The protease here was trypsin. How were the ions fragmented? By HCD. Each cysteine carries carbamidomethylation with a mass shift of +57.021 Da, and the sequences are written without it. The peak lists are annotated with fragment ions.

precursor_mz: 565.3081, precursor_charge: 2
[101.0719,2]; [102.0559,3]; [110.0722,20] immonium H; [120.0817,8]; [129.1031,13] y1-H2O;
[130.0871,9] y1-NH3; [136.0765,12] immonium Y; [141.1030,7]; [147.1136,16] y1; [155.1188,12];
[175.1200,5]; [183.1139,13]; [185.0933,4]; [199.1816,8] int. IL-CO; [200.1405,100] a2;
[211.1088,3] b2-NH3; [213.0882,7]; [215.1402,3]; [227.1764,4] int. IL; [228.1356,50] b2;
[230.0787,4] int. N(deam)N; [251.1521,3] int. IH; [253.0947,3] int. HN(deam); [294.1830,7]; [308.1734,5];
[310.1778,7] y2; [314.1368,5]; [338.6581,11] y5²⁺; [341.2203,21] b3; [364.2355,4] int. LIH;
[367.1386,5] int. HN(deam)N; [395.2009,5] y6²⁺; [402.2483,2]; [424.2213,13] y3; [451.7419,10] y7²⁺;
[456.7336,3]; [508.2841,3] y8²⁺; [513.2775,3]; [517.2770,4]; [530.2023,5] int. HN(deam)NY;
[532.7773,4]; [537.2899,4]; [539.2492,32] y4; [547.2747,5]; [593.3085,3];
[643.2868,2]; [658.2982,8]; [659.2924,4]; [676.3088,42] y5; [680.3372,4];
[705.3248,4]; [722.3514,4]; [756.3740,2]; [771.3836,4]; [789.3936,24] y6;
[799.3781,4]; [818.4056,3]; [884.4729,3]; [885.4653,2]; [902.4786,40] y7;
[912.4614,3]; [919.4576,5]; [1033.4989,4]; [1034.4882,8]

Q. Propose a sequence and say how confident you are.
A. NILIHN(deam)NYK
P(correct): 98%
Runners-up: none

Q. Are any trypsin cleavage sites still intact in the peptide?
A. No site was missed.